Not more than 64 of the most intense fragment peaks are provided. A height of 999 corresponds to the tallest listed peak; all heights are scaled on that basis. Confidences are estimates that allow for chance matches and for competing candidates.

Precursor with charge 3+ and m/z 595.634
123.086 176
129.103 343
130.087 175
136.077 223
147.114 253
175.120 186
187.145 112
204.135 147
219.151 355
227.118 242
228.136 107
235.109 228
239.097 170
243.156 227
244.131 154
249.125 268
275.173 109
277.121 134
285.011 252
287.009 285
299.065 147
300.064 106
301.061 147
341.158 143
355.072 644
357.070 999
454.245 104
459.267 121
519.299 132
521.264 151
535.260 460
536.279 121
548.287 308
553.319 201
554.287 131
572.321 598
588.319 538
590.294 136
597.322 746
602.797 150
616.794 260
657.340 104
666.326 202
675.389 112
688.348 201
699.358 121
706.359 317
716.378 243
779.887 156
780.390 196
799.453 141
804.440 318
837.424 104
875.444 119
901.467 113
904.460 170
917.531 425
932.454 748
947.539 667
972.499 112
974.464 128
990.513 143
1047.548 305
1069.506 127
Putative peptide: YRLDGTPEHYVINHA 99%
Explained intensity: 29%; Backbone bonds with an ion: 8 of 14; Specificity: one end was not made by the enzyme; Order taken from the database: Y1-D4, G5-T6, P7-E8, H14-A15
Ions assigned: 136.077 is immonium Y, 227.118 is y2+, 341.158 is y3+, 454.245 is y4+, 535.260 is b9++, 536.279 is y5-NH3+, 548.287 is b4+, 553.319 is y5+, 616.794 is b10++, 666.326 is b11++, 688.348 is b6-H2O+, 699.358 is y6-NH3+, 706.359 is b6+, 716.378 is y6+, 779.887 is b13++, 780.390 is b13++ 13C, 904.460 is a8+, 932.454 is b8+, 1069.506 is b9+

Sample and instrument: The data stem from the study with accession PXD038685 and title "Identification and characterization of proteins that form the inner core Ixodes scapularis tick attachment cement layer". The study covers Ixodes scapularis and Oryctolagus cuniculus. Sample details: extract: urea protein extract, trypsin digest. The protease here was trypsin. MS used: Q Exactive HF.